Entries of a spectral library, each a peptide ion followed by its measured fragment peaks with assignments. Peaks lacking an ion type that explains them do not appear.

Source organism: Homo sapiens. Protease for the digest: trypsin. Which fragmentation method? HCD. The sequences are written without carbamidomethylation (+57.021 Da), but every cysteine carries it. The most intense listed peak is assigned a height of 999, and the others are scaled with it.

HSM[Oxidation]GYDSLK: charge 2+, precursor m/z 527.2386
197.1031 41 = a2; 225.0981 348 = b2; 260.1964 132 = y2; 347.2291 306 = y3; 462.2542 47 = y4
495.2378 999 = precursor-64(2+); 518.2308 734 = precursor-18(2+); 592.2177 52 = b5; 643.2446 146 = b6-64; 682.3354 118 = y6
689.2314 58 = b6-18; 707.2474 273 = b6; 730.2767 66 = b7-64; 765.3801 288 = y7-64; 776.2653 250 = b7-18
794.2784 244 = b7; 829.3777 198 = y7; 843.3618 55 = b8-64; 852.4059 621 = y8-64; 879.3665 62 = a8
889.3502 136 = b8-18; 907.3588 153 = b8; 916.4102 488 = y8
Reliability: 0.99

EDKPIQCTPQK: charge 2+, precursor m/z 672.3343
102.0548 28 = a1; 129.1025 999 = y1-18; 130.0862 125 = y1-17; 147.1129 280 = y1; 257.1602 36 = y2-18
258.1450 269 = y2-17; 275.1715 139 = y2; 339.2044 36 = int. PIQ; 355.1603 133 = b3-18; 372.2263 183 = y3
473.2721 49 = y4; 550.2994 123 = y9(2+); 600.2823 39 = int. PIQCT; 633.3049 38 = y5; 663.3287 288 = precursor-18(2+)
761.3578 53 = y6; 954.4650 46 = y8-17; 971.5016 472 = y8
Reliability: 0.99

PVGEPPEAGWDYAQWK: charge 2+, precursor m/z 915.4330
101.0714 23 = imm. Q; 102.0556 64 = imm. E; 129.1027 116 = y1-18; 130.0865 34 = y1-17; 136.0760 100 = imm. Y
147.1127 101 = y1; 159.0783 32 = int. GE-28; 159.0919 281 = imm. W; 169.1341 782 = a2; 187.0719 30 = int. GE
195.1129 25 = int. PP; 197.1290 542 = b2; 199.1078 40 = int. EP-28; 227.1038 132 = int. EP; 254.1506 293 = b3
284.1243 108 = int. GEP; 286.1405 64 = int. VGE; 324.1569 85 = int. EPP; 333.1931 277 = y2; 355.1987 339 = a4
383.1938 929 = b4; 395.1932 26 = int. PPEA; 444.2251 29 = y3-17; 452.2486 23 = a5; 461.2478 26 = y3
478.1942 22 = int. DYAQ; 480.2442 139 = b5; 532.2850 65 = y4; 675.8082 75 = y11(2+); 676.3099 81 = y11(2+) iso1
695.3552 196 = y5; 706.3410 27 = b7; 724.3370 807 = y12(2+); 724.8377 989 = y12(2+) iso1; 777.3763 86 = b8
810.3839 116 = y6; 996.4653 25 = y7; 1053.4872 126 = y8; 1124.5171 94 = y9; 1135.5033 61 = b11
1253.5525 65 = y10; 1350.6172 174 = y11; 1351.6210 224 = b13-18; 1447.6675 769 = y12; 1448.6705 999 = y12 iso1
1633.7103 30 = y14
Reliability: 0.99

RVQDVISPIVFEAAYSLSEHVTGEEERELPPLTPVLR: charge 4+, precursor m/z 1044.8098
120.0815 352 = imm. F; 136.0765 174 = imm. Y; 175.1195 270 = y1; 211.1442 74 = int. PI; 277.1207 300 = int. FE
310.2138 160 = int. PIV; 348.1560 276 = int. FEA; 439.2499 249 = b8-18(2+); 446.7860 672 = y8(2+); 499.2635 634 = b4
504.7960 173 = b9(2+); 505.2996 186 = b9(2+) iso1; 554.3318 633 = b10(2+); 598.3317 105 = b5; 627.8631 374 = b11(2+)
645.9046 104 = y11(2+); 692.3833 899 = b12(2+); 710.4202 418 = y12(2+); 711.4227 664 = b6; 727.9075 923 = b13(2+)
763.4272 663 = b14(2+); 774.9407 91 = y13(2+); 780.4426 189 = b7-18; 798.4495 423 = b7; 830.1191 89 = y22(3+)
867.9753 93 = y15(2+); 879.4714 104 = b16-18(2+); 879.9688 177 = b16-17(2+); 884.4695 181 = y23(3+); 892.5626 999 = y8
918.4973 492 = y16(2+); 936.5056 86 = b17-17(2+); 968.0369 230 = y17(2+); 974.8251 76 = y26(3+); 1008.5847 491 = b9
1036.5634 612 = y18(2+); 1040.3101 162 = precursor-18(4+); 1040.5599 595 = precursor-17(4+); 1040.8082 711 = precursor-17(4+) iso1; 1095.5469 558 = b29(3+)
1101.0739 374 = y19(2+); 1107.6604 587 = b10; 1144.6027 801 = y20(2+); 1171.1140 80 = b21(2+); 1201.1426 236 = y21(2+)
1201.6401 457 = y21(2+) iso1; 1244.6650 806 = y22(2+); 1397.2277 272 = y25(2+)
Reliability: 0.99